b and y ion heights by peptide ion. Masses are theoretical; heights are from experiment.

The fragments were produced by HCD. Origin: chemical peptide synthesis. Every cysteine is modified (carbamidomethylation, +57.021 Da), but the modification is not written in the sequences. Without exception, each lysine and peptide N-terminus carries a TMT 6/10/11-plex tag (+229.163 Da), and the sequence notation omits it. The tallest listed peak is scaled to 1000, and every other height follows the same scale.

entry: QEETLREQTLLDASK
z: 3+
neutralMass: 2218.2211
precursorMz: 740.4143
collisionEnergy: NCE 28
mz_array: [843.4490, 762.4559, 649.3718, 534.3448, 463.3078, 376.2757, 358.2288]
intensity_array: [600, 200, 400, 1000, 200, 200, 200]
annotation: ["b12++", "y5", "y4", "y3", "y2", "y1", "b1"]

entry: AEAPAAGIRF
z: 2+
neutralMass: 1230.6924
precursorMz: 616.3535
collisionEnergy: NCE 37
mz_array: [910.5195, 802.4570, 797.4355, 740.4140, 731.4199, 669.3769, 598.3398, 533.8140, 501.2870, 492.2929, 430.2499, 322.1874, 301.2073]
intensity_array: [240, 400, 1000, 470, 370, 760, 130, 130, 980, 100, 960, 100, 480]
annotation: ["b8", "y8", "b7", "b6", "y7", "b5", "b4", "b9++", "b3", "y4", "b2", "y2", "b1"]

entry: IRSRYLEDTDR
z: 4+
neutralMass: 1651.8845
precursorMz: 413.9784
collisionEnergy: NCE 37
mz_array: [911.4105, 748.3472, 682.3802, 635.2631, 631.8564, 586.3874, 577.7755, 574.3429, 534.2595, 509.8216, 506.2205, 493.5982, 455.2559, 453.2796, 421.5733, 391.1936, 383.2310, 371.7479, 343.2543, 340.2168, 302.5221, 293.6974, 290.1459, 250.1813, 248.1677, 196.1004, 175.1190]
intensity_array: [30, 70, 10, 260, 100, 30, 70, 70, 20, 30, 490, 220, 50, 40, 640, 680, 180, 70, 50, 30, 60, 20, 290, 100, 110, 20, 1000]
annotation: ["y7", "y6", "b9++", "y5", "b8++", "b3", "y9++", "b7++", "y8++", "b6++", "y4", "b10+++", "b9+++", "b5++", "b8+++", "y3", "b7+++", "b4++", "b1", "b6+++", "b5+++", "b3++", "y2", "b2++", "b4+++", "y3++", "y1"]

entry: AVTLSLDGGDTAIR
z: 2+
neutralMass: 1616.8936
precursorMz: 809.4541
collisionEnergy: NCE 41
mz_array: [1443.7892, 1330.7052, 1317.7009, 1259.6681, 1218.6324, 1158.6204, 1117.5848, 1043.5934, 1004.5007, 986.5720, 929.5505, 917.4687, 814.5236, 804.3846, 701.4395, 689.3577, 632.3362, 614.4075, 575.3148, 501.3234, 460.2878, 400.2757, 359.2401, 301.2073, 288.2030, 175.1190]
intensity_array: [30, 10, 70, 20, 110, 110, 70, 30, 130, 40, 200, 50, 60, 90, 340, 1000, 20, 290, 30, 500, 990, 510, 90, 910, 60, 680]
annotation: ["b13", "b12", "y13", "b11", "y12", "b10", "y11", "b9", "y10", "b8", "b7", "y9", "b6", "y8", "b5", "y7", "y6", "b4", "y5", "b3", "y4", "b2", "y3", "b1", "y2", "y1"]